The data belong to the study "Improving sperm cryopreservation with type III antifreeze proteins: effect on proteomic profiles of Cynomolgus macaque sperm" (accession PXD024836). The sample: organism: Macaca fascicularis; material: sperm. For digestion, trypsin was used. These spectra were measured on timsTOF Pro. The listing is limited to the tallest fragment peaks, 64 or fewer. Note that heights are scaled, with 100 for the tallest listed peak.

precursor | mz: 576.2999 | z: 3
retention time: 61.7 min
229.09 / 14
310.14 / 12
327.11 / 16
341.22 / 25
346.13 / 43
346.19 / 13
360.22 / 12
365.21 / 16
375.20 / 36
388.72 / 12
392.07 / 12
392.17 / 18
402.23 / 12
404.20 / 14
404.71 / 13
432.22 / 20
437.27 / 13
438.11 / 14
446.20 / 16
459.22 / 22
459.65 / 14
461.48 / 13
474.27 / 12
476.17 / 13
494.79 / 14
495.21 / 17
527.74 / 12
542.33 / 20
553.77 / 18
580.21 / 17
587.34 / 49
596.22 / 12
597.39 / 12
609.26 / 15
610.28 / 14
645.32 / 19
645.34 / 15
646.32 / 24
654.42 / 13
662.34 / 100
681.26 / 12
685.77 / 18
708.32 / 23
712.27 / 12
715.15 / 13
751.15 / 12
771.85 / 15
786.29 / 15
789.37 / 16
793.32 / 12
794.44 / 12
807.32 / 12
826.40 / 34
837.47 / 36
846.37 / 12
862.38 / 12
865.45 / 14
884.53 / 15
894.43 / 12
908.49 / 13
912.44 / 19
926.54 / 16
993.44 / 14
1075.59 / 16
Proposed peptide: VFINLLDSYSSGNIGK
Conf.: 0.90
Not ruled out: n/a
PTMs: none
Monoisotopic mass: 1725.8938 Da
Intensity explained: 27%
Bonds covered: 5 of 15
Order taken from the database: V1-I3, L6-D7, S8-Y9, S10-K16
Identified fragments: int(SSGN) at 346.13; b3 at 360.22; int(FIN) at 375.20; y8-18(2+) at 404.20; b4 at 474.27; b5 at 587.34; y7-17 at 645.32; y7 at 662.34; y9-18 at 894.43; y9 at 912.44